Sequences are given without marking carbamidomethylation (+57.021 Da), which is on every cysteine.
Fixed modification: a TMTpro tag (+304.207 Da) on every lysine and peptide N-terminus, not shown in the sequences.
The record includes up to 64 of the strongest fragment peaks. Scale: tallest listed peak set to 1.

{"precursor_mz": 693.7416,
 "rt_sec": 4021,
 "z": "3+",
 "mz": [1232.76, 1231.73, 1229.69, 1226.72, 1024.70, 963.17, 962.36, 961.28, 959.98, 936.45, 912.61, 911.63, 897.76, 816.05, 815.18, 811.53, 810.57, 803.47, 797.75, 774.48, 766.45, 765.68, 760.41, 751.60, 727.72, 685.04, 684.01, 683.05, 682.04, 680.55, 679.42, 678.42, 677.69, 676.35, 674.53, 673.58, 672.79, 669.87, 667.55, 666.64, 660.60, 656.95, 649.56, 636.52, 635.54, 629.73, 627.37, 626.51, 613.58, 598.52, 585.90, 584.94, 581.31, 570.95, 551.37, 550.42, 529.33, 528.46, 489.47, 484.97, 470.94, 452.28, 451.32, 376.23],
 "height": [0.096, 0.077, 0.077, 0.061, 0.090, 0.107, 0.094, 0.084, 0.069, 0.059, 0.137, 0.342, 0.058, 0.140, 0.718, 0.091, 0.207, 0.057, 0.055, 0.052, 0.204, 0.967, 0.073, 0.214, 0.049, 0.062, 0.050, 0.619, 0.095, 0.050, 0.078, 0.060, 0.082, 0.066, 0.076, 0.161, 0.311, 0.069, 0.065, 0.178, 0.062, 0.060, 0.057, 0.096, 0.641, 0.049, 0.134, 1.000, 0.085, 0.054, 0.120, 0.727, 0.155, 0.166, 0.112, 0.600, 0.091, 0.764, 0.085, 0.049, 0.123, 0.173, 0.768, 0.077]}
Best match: ALGQEHDITLFVK
Confidence: 0.99
Other candidates: none close
PTMs: only the fixed ones; Molecular formula: C83[13C]14H157N19[15N]4O26; Monoisotopic mass: 2078.2021 Da; Precursor mass error: +0.4 ppm; Intensity explained: 67%; Protein match: Chloride intracellular channel protein 6 (CLIC6, Q96NY7); Position in protein: 446-458; Protein's organism: Homo sapiens; Observed mass: 2078.203 Da
Ions assigned: b1 = 376.23, y1 = 451.32, y1 isotope = 452.28, b6 2+ = 470.94, b2 = 489.47, b7 2+ = 528.46, y2 = 550.42, y2 isotope = 551.37, b8 2+ = 584.94, b9-H2O 2+ = 626.51, b9 2+ = 635.54, y3-H2O = 679.42, b10-H2O 2+ = 683.05, b11 2+ = 765.68, b5 = 803.47, y4 = 810.57, y4 isotope = 811.53, b12 2+ = 815.18, y5 = 911.63, y5 isotope = 912.61, y6 = 1024.70

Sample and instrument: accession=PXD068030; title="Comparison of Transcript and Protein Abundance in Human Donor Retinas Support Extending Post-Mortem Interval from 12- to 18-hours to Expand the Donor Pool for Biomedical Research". Sample origin: Homo sapiens. Sample details: material: retina (macular punch inferior to fovea); mixed in multiplex: post-mortem interval 12 h and 18 h, 7 donors; fraction: high pH fraction 29% acetonitrile. The proteins had been digested by trypsin. Spectra were recorded on Orbitrap Eclipse using CID fragmentation. The fragment scans are low resolution (about ±0.5 m/z).